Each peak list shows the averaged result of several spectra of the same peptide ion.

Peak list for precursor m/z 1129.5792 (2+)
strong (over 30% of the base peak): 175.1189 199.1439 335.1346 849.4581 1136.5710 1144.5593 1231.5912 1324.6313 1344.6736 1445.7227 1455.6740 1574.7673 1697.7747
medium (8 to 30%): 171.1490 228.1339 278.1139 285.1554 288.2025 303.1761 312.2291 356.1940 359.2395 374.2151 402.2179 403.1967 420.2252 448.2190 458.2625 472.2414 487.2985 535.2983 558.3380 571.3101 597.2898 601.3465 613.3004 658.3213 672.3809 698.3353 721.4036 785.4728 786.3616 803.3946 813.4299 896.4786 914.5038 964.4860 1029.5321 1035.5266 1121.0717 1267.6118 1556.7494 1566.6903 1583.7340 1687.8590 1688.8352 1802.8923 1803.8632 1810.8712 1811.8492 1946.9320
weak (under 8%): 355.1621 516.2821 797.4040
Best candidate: VVIGSDIETLSDDELANLAQR (prob. 99%)
PTMs: none; Formula: C95H160N26O37; Monoisotopic mass: 2257.1438 Da; Intensity explained: 46%; Protein match: Magnesium-transporting ATPase, P-type 1 (mgtA, P0ABB8); Taxon: Escherichia coli; Residues the ladder does not order: G4-S5, T9-L10, D13-E14
Peaks accounted for: 171.1490 [a2], 175.1189 [y1], 199.1439 [b2], 228.1339 [internal NL], 303.1761 [y2], 312.2291 [b3], 374.2151 [y3], 487.2985 [y4], 571.3101 [b6], 601.3465 [y5], 672.3809 [y6], 785.4728 [y7], 813.4299 [b8], 896.4786 [b9-H2O], 1029.5321 [y9], 1121.0717 [prec-NH3(2+)], 1144.5593 [y10], 1231.5912 [y11], 1445.7227 [y13], 1455.6740 [b14-H2O], 1556.7494 [y14-H2O], 1574.7673 [y14], 1687.8590 [y15], 1688.8352 [y15 M+1], 1802.8923 [y16], 1946.9320 [y18]

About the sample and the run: The sample was obtained from Escherichia coli. Which fragmentation method? HCD.